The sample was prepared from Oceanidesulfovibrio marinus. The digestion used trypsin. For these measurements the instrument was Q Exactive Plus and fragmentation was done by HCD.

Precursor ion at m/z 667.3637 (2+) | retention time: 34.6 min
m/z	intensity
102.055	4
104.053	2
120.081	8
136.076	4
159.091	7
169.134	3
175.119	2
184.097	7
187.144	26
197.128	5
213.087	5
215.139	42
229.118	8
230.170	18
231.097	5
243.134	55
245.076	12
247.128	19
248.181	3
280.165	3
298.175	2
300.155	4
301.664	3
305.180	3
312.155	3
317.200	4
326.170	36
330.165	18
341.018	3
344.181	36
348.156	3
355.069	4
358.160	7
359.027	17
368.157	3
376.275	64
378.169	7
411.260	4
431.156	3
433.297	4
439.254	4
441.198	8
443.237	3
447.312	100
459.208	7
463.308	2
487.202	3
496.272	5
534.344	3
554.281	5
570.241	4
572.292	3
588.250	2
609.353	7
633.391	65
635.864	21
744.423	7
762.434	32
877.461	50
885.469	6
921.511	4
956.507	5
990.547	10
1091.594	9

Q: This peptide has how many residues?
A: Length: 9 residues.

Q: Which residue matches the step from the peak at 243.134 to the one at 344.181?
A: gap=101.047; residue=threonine (T); residue mass=101.048

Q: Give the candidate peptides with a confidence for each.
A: LETLDEWAK(tmt) (almost certain)

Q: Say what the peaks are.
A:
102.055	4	immonium E
104.053	2	unassigned
120.081	8	unassigned
136.076	4	unassigned
159.091	7	immonium W
169.134	3	unassigned
175.119	2	unassigned
184.097	7	unassigned
187.144	26	unassigned
197.128	5	unassigned
213.087	5	int(ET-H2O)
215.139	42	a(2)
229.118	8	int(LD)
230.170	18	intact tag
231.097	5	int(ET)
243.134	55	b(2)
245.076	12	int(DE)
247.128	19	unassigned
248.181	3	unassigned
280.165	3	unassigned
298.175	2	unassigned
300.155	4	unassigned
301.664	3	unassigned
305.180	3	unassigned
312.155	3	int(TLD-H2O)
317.200	4	unassigned
326.170	36	b(3)-H2O
330.165	18	int(TLD)
341.018	3	unassigned
344.181	36	b(3)
348.156	3	unassigned
355.069	4	unassigned
358.160	7	int(LDE)
359.027	17	unassigned
368.157	3	unassigned
376.275	64	y(1)
378.169	7	unassigned
411.260	4	unassigned
431.156	3	int(DEW)
433.297	4	unassigned
439.254	4	b(4)-H2O
441.198	8	unassigned
443.237	3	unassigned
447.312	100	y(2)
459.208	7	int(ETLD)
463.308	2	unassigned
487.202	3	unassigned
496.272	5	unassigned
534.344	3	unassigned
554.281	5	b(5)-H2O
570.241	4	unassigned
572.292	3	b(5)
588.250	2	unassigned
609.353	7	unassigned
633.391	65	y(3)
635.864	21	unassigned
744.423	7	y(4)-H2O
762.434	32	y(4)
877.461	50	y(5)
885.469	6	unassigned
921.511	4	unassigned
956.507	5	unassigned
990.547	10	y(6)
1091.594	9	y(7)

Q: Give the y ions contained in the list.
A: y1, y2, y3, y4, y5, y6 and y7.

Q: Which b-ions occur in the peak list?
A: b2, b3 and b5.